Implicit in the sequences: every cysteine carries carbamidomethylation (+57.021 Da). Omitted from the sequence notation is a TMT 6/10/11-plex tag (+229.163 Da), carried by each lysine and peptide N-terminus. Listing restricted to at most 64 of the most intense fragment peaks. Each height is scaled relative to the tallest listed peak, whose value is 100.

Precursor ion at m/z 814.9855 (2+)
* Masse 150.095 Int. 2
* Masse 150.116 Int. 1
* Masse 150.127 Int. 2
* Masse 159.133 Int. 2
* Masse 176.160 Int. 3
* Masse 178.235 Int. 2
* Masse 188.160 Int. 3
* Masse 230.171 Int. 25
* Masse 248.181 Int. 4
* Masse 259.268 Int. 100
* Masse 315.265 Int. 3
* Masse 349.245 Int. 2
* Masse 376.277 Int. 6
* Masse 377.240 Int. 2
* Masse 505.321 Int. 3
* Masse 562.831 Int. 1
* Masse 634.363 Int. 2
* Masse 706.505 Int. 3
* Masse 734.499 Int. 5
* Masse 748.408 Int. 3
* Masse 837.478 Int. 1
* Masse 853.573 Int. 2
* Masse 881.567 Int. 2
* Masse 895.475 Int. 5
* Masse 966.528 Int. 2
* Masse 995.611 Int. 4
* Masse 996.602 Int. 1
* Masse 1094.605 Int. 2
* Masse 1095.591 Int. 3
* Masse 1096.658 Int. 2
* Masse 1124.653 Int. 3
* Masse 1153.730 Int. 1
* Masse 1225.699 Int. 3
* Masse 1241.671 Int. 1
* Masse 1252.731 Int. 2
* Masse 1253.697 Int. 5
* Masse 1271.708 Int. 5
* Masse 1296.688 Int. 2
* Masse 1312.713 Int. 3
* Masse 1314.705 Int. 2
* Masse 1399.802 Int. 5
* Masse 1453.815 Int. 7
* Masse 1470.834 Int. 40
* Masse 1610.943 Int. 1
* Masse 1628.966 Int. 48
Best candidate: FKFNEEK (secure)
PTMs: only the fixed ones | Formula: C68[13C]12H124N13[15N]3O19 | Monoisotopic mass: 1627.9542 Da | Precursor mass error: +1.4 ppm | Explained intensity: 39% | Backbone bonds with an ion: 6 of 6 | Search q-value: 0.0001 | Protein match: ATP-dependent Clp protease ATP-binding subunit ClpX (clpX, P50866) | Protein's organism: Bacillus subtilis | Precursor neutral mass: 1627.956 Da | Order not shown by the fragments: none
Peak labels: y1 = 376.277, y2 = 505.321, y3 = 634.363, y4 = 748.408, y5 = 895.475, y6 = 1252.731, b1 = 377.240, b2 = 734.499, b3 = 881.567, b4 = 995.611, b5 = 1124.653, b5++ = 562.831, b6 = 1253.697, a1 = 349.245, a2 = 706.505, a3 = 853.573, a5 = 1096.658, a6 = 1225.699, precursor = 1628.966, tag ion = 230.171

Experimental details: The sample was obtained from Bacillus subtilis PY79. Sample details: strain: PY79; material: mature spores; extract: high pH reversed-phase peptide fraction; fraction: 6. Digested with trypsin. The mass spectrometer was Orbitrap Fusion.